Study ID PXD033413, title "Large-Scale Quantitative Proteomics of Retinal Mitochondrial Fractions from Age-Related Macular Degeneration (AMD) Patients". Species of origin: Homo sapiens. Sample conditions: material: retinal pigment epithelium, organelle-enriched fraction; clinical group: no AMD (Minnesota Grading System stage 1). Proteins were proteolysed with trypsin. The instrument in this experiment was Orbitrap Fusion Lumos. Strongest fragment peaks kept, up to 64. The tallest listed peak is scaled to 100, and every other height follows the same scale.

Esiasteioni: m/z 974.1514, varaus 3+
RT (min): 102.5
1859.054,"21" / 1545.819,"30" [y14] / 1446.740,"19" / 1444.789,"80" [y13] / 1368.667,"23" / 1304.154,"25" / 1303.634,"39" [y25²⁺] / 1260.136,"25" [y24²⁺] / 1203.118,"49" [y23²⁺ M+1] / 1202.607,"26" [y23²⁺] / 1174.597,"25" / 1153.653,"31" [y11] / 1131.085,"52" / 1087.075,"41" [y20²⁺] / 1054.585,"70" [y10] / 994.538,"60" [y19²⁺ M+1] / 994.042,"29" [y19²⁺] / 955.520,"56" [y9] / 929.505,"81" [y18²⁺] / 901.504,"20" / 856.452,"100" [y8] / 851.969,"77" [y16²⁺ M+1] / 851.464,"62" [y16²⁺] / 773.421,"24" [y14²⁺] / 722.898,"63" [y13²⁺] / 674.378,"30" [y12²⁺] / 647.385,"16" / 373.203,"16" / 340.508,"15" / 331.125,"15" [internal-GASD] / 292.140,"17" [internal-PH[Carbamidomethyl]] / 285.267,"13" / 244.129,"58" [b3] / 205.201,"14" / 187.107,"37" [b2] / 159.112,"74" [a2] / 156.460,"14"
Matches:
1. SVGASDGSSWEGVGVTPH[Carbamidomethyl]VVVPAEEALAR | 90%
Elemental formula: C126H198N36O44
Calculated mass: 2919.4363 Da
Mass error: -1.3 ppm
Share of listed intensity explained: 81%
Bonds covered: 16 of 28
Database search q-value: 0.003
Protein: Retinol-binding protein 3 (RBP3, P10745)
Protein's organism: Homo sapiens
Observed mass: 2919.432 Da
Residues whose order the peaks leave open: S1-V2, G7-S9, G12-V13, G14-V15, P22-R29